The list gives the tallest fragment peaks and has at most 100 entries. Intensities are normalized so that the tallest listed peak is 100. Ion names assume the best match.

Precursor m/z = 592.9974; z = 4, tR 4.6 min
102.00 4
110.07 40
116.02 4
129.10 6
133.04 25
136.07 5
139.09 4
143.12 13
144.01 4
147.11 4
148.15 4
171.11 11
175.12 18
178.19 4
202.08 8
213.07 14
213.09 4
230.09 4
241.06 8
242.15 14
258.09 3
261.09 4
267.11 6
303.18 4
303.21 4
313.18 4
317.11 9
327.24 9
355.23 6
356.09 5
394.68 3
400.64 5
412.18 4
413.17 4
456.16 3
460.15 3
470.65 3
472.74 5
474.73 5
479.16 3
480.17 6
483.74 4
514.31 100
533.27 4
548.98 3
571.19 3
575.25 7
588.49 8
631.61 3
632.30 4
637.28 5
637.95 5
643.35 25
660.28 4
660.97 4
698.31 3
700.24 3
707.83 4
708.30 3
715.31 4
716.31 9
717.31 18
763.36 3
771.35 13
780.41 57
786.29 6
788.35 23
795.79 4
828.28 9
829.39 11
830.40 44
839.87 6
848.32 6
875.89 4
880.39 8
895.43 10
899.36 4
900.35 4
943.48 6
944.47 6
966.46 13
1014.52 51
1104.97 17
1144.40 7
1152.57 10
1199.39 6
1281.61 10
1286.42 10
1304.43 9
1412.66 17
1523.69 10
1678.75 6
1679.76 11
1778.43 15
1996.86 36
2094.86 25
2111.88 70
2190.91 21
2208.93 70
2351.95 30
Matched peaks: 110.07 -> imm. H; 133.04 -> a1; 143.12 -> int VA-CO; 171.11 -> int VA; 175.12 -> y1; 213.09 -> int PD; 230.09 -> a2; 258.09 -> b2; 261.09 -> int EM; 267.11 -> int HE; 303.21 -> y2; 313.18 -> y5-H2O++; 456.16 -> int SC(cam)AH; 460.15 -> b4; 474.73 -> y8-H2O++; 479.16 -> b8++; 483.74 -> y8++; 514.31 -> y4; 533.27 -> y9++; 588.49 -> parent-H2O++++; 632.30 -> y11-H2O++; 637.28 -> y16+++; 643.35 -> y5; 698.31 -> y12-NH3++; 771.35 -> y13++; 780.41 -> y6; 786.29 -> b14-H2O++; 828.28 -> b7; 839.87 -> y14++; 895.43 -> y7; 966.46 -> y8; 1104.97 -> y19++; 1152.57 -> y10; 1199.39 -> b10-H2O; 1281.61 -> y11; 1286.42 -> b11-H2O; 1304.43 -> b11; 1412.66 -> y12; 1523.69 -> y13-H2O; 1678.75 -> y14; 1679.76 -> y14 M+1; 1996.86 -> y17; 2094.86 -> y18-NH3; 2111.88 -> y18; 2190.91 -> y19-H2O; 2208.93 -> y19
Peptide candidates: {"C(cam)PDSC(cam)AHEMESVADHEPNKR": "99%"}
Mass error: -1.1 ppm
Backbone bonds with an ion: 17 of 19
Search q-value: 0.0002
Precursor neutral mass: 2367.960 Da
Residues the ladder does not order: C5-A6, P17-N18

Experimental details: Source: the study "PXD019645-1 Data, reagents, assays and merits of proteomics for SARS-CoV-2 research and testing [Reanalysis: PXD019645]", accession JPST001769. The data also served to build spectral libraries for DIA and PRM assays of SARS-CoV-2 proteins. Proteins were subjected to digestion with trypsin. Tandem mass spectra were obtained on Orbitrap Fusion Lumos.